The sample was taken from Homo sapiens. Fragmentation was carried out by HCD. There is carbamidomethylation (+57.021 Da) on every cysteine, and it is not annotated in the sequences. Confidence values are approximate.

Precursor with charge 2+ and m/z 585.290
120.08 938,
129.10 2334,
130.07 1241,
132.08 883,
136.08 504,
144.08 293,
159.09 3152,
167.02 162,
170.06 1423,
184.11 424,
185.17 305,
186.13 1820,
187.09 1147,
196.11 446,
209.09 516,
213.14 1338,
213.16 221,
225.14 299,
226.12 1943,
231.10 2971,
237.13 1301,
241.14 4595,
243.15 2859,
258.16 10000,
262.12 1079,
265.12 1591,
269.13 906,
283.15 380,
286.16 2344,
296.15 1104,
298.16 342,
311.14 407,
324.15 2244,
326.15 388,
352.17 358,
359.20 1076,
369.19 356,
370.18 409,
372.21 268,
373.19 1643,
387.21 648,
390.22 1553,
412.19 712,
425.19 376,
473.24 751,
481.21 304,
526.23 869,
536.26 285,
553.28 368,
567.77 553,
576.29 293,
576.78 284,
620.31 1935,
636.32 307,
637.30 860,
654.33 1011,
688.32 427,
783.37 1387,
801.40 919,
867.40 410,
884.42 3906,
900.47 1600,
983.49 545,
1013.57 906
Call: WVTYFNKPD - very strong, 99%
Calculated mass: 1168.5553 Da; Intensity explained: 56%; Protein: Cytochrome c oxidase subunit 5A, mitochondrial (COX5A, P20674); Residues: 56-64; Organism: Homo sapiens; Neutral mass: 1168.565 Da; Residues the ladder does not order: P8-D9
Fragment matches: 120.08 [imm(F)], 136.08 [imm(Y)], 159.09 [imm(W)], 231.10 [y(2)], 237.13 [y(4)^2], 243.15 [internal NK], 258.16 [a(2)], 262.12 [internal FN], 265.12 [internal TY], 283.15 [internal YF-28], 286.16 [b(2)], 311.14 [internal YF], 359.20 [y(3)], 369.19 [b(3)-18], 387.21 [b(3)], 390.22 [internal FNK], 412.19 [internal TYF], 425.19 [internal YFN], 473.24 [y(4)], 526.23 [internal TYFN], 553.28 [internal YFNK], 576.29 [precursor-18^2], 576.78 [precursor-17^2], 620.31 [y(5)], 783.37 [y(6)], 867.40 [y(7)-17], 884.42 [y(7)], 983.49 [y(8)]